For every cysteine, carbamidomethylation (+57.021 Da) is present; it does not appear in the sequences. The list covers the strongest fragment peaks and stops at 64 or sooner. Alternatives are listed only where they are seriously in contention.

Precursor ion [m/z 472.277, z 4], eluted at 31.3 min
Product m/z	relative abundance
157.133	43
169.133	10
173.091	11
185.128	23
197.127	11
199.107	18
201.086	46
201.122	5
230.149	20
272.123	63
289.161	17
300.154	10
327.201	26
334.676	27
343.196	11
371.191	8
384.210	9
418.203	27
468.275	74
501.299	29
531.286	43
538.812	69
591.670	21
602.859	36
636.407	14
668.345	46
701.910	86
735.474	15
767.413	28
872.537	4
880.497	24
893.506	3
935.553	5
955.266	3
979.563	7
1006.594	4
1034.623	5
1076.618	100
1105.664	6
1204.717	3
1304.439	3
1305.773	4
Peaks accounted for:
157.133 a2
169.133 internal VP-CO
173.091 internal AE-CO
185.128 b2
197.127 internal VP
199.107 internal PT
201.086 internal AE
230.149 internal TK
272.123 internal AAE
289.161 y3
300.154 internal AEV
327.201 internal PTK
334.676 y6++
371.191 internal AAEV
384.210 y7++
418.203 y4
468.275 y13+++
501.299 y14+++
531.286 y5
538.812 y10++
591.670 y17+++
602.859 y11++
636.407 internal PTKPVI
668.345 y6
701.910 y13++
767.413 y7
880.497 y8
979.563 y9
1006.594 b10
1076.618 y10
1204.717 y11
Sequences that fit:
  IAAEVPTKPVIVHIEGGR [99%]
Modified residues: none; Cleavages seen: 13 of 17; Organism: Mycolicibacterium smegmatis; Neutral mass: 1885.079 Da; Residues the ladder does not order: A3-E4, P6-T7, G16-R18

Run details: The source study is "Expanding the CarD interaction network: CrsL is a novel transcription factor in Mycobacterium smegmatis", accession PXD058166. The sample was obtained from Mycolicibacterium smegmatis. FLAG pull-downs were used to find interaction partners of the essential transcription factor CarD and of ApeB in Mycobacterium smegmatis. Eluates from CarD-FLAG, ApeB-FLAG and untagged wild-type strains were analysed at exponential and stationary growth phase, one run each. Conditions of this sample: material: cells; genotype: ApeB-FLAG; treatment: anhydrotetracycline induction; dose: 10 ng/mL anhydrotetracycline; time: exponential phase (6 h); medium: Middlebrook 7H9 with 0.2% glycerol and 0.05% Tween 80; extract: anti-FLAG immunoprecipitation eluate. The digesting enzyme was trypsin. Fragmentation: HCD; instrument: Orbitrap Fusion Lumos.